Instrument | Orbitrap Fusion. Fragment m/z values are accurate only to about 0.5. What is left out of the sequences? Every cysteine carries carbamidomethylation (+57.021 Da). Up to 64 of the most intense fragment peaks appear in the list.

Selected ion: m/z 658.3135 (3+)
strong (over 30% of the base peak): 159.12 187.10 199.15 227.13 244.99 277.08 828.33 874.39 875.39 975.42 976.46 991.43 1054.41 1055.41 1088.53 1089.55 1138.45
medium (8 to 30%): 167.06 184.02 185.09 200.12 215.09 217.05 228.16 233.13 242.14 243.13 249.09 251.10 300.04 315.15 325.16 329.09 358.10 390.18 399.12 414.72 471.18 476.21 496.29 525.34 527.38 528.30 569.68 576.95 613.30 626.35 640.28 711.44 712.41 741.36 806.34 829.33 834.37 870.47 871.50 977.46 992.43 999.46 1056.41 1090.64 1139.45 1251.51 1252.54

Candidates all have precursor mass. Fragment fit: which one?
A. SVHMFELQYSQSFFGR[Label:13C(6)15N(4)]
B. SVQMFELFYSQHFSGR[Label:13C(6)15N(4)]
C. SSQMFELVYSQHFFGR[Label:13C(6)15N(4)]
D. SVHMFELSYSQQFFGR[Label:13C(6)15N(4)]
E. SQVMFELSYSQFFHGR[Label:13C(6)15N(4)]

SVQMFELFYSQHFSGR[Label:13C(6)15N(4)], choice B. Count of matched b and y ions: 4 for A, 16 for B, 2 for C, 4 for D and 7 for E.

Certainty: near certain
Marked peaks:
a2	159.12
y8	991.43
y9	1138.45
y7	828.33
b2	187.10
y9 M+1	1139.45
y5	613.30
y8 M+1	992.43
y4	476.21
b3	315.15
y1	185.09
y9++	569.68
y7 M+1	829.33
y10	1251.51
y8++	496.29
y3	329.09
y7++	414.72
y1-H2O	167.06
y10 M+1	1252.54
y2	242.14
y6	741.36
y10++	626.35